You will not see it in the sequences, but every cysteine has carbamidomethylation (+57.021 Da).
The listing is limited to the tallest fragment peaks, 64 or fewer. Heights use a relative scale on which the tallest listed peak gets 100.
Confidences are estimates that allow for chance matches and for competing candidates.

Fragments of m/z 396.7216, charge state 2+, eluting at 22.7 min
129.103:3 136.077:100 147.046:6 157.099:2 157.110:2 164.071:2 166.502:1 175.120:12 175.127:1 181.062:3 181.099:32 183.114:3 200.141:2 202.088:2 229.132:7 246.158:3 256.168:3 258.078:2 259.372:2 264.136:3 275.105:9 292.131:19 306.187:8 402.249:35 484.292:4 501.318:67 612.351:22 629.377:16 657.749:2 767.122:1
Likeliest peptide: YQVGVAR 0.99
Modifications: none
Precursor error: -0.4 ppm
Source protein: Dynein heavy chain, cytoplasmic (LOC113503403, A0A7E5WLB6)
Residues: 1000-1006
Observed mass: 791.429 Da
Order not shown by the fragments: G4-V5
Peaks accounted for: int. VG-CO at 129.103; Y immonium at 136.077; int. VG at 157.099; y1-H2O at 157.110; y1 at 175.120; y2-NH3 at 229.132; y2 at 246.158; int. VGV at 256.168; a2 at 264.136; b2-NH3 at 275.105; b2 at 292.131; y4 at 402.249; y5-NH3 at 484.292; y5 at 501.318; y6-NH3 at 612.351; y6 at 629.377

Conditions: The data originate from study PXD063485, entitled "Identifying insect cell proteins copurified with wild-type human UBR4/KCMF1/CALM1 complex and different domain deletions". The sample was obtained from Trichoplusia ni. Recorded for this sample: strain: High Five cells; material: purified recombinant human UBR4/KCMF1/CALM1 complex with copurified insect proteins; extract: HisTrap affinity and size-exclusion purification. The peptides come from proteins digested with trypsin. The fragmentation method was HCD, and the measurements were made on Orbitrap Exploris 480.